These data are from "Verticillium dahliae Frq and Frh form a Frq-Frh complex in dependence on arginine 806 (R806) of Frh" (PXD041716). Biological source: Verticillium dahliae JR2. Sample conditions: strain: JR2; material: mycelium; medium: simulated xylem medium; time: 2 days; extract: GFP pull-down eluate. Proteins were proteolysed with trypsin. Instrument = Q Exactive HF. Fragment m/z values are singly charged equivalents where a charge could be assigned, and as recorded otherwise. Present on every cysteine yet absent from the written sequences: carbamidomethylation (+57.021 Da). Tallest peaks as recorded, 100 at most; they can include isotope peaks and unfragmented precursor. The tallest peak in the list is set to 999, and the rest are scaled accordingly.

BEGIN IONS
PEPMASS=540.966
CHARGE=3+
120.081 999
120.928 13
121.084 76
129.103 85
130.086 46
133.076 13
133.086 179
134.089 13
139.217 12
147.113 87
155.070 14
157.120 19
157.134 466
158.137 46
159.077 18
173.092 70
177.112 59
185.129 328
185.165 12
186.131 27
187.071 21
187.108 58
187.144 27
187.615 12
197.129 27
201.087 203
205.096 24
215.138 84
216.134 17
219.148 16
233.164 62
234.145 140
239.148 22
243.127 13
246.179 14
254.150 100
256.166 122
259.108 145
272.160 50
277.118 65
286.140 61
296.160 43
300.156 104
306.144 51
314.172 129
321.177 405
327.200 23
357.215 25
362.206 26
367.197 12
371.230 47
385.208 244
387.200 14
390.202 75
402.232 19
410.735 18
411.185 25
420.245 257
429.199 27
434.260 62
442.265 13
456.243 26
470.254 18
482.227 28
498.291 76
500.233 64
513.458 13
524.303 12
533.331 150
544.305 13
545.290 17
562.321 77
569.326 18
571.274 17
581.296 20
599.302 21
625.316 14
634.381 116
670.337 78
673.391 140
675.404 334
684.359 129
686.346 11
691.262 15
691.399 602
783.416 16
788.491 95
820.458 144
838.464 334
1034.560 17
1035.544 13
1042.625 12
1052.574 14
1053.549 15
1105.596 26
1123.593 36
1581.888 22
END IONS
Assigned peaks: {"147.113": "y1 +K", "234.145": "y2 +S", "321.177": "y3 +S", "420.245": "y4 +V", "533.331": "y5 +L", "634.381": "y6 +T", "691.399": "y7 +G", "838.464": "y8 +F", "1052.574": "y10 +DV", "1123.593": "y11 +A", "185.129": "b2 +AL", "256.166": "b3 +A", "385.208": "b4 +E", "498.291": "b5 +I", "569.326": "b6 +A", "684.359": "b7 +D", "783.416": "b8 +V", "129.103": "y1-H2O", "130.086": "y1-NH3", "216.134": "y2-H2O", "402.232": "y4-H2O", "673.391": "y7-H2O", "820.458": "y8-H2O", "410.735": "y8-H2O²⁺", "1034.560": "y10-H2O", "1035.544": "y10-NH3", "1105.596": "y11-H2O", "367.197": "b4-H2O", "157.134": "a2", "357.215": "a4", "159.077": "internal-GT", "173.092": "internal-AE-CO", "187.071": "internal-AD", "187.108": "internal-VS", "187.144": "internal-TL-CO", "197.129": "internal-TL-H2O", "201.087": "internal-AE", "205.096": "internal-FG", "215.138": "internal-TL", "254.150": "internal-GTL-H2O", "272.160": "internal-GTL", "286.140": "internal-ADV", "296.160": "internal-LAE-H2O", "300.156": "internal-IAD", "306.144": "internal-FGT", "314.172": "internal-LAE", "371.230": "internal-GTLV", "429.199": "internal-EIAD", "120.081": "Imm-F", "121.084": "Imm-F M+1", "158.137": "a2 M+1", "186.131": "b2 M+1"}
Possible sequences:
1) ALAEIADVFGTLVSSK, 99%
Share of listed intensity explained: 78%
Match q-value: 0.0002
Termini: one end was not made by the enzyme